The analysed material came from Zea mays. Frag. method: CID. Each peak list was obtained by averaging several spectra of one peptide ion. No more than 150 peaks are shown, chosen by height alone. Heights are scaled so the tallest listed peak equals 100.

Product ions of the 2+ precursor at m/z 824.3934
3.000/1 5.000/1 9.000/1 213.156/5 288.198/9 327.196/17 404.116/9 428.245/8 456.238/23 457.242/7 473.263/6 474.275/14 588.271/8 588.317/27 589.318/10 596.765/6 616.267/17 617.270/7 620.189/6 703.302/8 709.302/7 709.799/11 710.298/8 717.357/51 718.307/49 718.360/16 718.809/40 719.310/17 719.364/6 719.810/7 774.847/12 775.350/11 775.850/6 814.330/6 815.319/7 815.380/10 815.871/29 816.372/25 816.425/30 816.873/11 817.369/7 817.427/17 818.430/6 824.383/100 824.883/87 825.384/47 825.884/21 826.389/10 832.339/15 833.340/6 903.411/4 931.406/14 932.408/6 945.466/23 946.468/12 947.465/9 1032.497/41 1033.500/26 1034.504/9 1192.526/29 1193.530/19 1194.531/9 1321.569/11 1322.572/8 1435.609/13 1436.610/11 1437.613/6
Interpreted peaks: prec²⁺ = 824.383, prec²⁺ iso1 = 824.883, y5 = 717.357, y11²⁺ = 718.307, prec²⁺ iso2 = 825.384, y8 = 1032.497, y11²⁺ iso1 = 718.809, y6 = 816.425, y9 = 1192.526, prec-NH3²⁺ = 815.871, y4 = 588.317, y8 iso1 = 1033.500, prec-NH3²⁺ iso1 = 816.372, b4 = 456.238, y7 = 945.466, prec²⁺ iso3 = 825.884, y9 iso1 = 1193.530, b5 = 616.267, b3 = 327.196, y6 iso1 = 817.427, y11²⁺ iso2 = 719.310, y5 iso1 = 718.360, b7 = 832.339, y3 = 474.275, b8 = 931.406, y11 = 1435.609, y7 iso1 = 946.468, y12²⁺ = 774.847, y12²⁺ iso1 = 775.350, y11-NH3²⁺ = 709.799, prec-NH3²⁺ iso2 = 816.873, y11 iso1 = 1436.610, y10 = 1321.569, y4 iso1 = 589.318, prec-H2O²⁺ = 815.380, internal-NEC(cam) = 404.116, y9 iso2 = 1194.531, y2 = 288.198, y8 iso2 = 1034.504, y7 iso2 = 947.465, y10 iso1 = 1322.572, a4 = 428.245, b6 = 703.302, y11-NH3²⁺ iso1 = 710.298, a5 = 588.271, prec-NH3²⁺ iso3 = 817.369, y11-H2O²⁺ = 709.302, y11²⁺ iso3 = 719.810, b4 iso1 = 457.242, b7-NH3 = 815.319, b5 iso1 = 617.270, y9²⁺ = 596.765, y11 iso2 = 1437.613, b7 iso1 = 833.340, b7-H2O = 814.330, y6 iso2 = 818.430, b8 iso1 = 932.408, y12²⁺ iso2 = 775.850, y5 iso2 = 719.364, b2 = 213.156, a8 = 903.411
Interpretation: VINEC(cam)SEVENWLR 99%
Modifications: carbamidomethylation on C5; Molecular formula: C70H110N20O24S; Calculated mass: 1646.7723 Da; Explained intensity: 98%; Bond coverage: 11 of 12; Order taken from the database: L12-R13